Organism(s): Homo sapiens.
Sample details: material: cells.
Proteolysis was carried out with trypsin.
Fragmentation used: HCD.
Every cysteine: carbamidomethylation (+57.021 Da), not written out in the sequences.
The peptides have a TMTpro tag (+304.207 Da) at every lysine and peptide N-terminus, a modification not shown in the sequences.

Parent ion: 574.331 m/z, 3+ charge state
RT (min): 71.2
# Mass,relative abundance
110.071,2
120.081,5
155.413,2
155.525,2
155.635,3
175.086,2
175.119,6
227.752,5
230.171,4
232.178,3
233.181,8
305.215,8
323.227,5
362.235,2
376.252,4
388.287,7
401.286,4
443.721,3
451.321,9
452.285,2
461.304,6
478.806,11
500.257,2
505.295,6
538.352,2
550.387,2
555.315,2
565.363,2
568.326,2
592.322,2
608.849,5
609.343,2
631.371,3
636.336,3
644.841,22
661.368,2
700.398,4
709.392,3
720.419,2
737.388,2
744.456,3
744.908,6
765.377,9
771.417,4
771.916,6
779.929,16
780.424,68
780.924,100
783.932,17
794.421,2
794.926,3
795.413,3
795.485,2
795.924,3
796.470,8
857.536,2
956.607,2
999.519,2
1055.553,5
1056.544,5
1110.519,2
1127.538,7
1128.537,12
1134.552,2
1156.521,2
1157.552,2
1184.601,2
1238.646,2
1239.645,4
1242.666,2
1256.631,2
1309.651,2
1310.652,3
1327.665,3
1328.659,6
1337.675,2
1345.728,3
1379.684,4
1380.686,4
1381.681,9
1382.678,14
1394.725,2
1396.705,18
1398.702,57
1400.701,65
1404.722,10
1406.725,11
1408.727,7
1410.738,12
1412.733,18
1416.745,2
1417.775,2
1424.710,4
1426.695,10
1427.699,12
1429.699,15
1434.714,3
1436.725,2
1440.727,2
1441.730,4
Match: no confident match
Neutral mass: 1719.971 Da